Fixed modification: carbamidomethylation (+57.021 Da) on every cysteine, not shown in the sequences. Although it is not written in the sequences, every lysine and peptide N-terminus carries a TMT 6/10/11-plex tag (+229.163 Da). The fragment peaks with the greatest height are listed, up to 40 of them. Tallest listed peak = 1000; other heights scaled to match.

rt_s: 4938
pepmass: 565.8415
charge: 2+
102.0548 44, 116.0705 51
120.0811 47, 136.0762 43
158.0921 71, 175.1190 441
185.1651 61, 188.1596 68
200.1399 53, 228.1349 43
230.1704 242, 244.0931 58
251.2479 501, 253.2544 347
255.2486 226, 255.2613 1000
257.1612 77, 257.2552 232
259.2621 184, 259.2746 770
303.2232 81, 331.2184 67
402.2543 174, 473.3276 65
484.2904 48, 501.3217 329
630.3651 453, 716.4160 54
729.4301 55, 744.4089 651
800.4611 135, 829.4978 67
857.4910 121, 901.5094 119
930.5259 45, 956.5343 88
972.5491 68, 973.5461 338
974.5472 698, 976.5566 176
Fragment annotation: 744.4089 [b5]; 630.3651 [b4]; 175.1190 [y1]; 501.3217 [b3]; 230.1704 [whole tag]; 402.2543 [b2]; 800.4611 [y7]; 857.4910 [b6]; 303.2232 [a1]; 257.1612 [y2-NH3]; 158.0921 [y1-NH3]; 829.4978 [a6]; 331.2184 [b1]; 473.3276 [a3]; 729.4301 [y6]; 716.4160 [a5]; 484.2904 [y4-NH3]; 102.0548 [imm(E)]
Top hit: TAVENLVR [high, 99%]
Monoisotopic mass: 1129.6658 Da
Intensity explained: 38%
Protein's organism: Mytilus galloprovincialis
Measured neutral mass: 1129.668 Da
Stretches of unproven order: none

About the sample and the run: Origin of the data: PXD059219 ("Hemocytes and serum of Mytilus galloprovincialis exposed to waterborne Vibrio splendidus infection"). The sample analysed here came from Mytilus galloprovincialis. Conditions of this sample: run type: fraction series; material: hemocytes; tmt mix: 5 control and 5 Vibrio splendidus infected pools; fraction: high pH fraction 4. The digesting enzyme was trypsin. The mass spectrometer used for acquisition was LTQ Orbitrap Elite.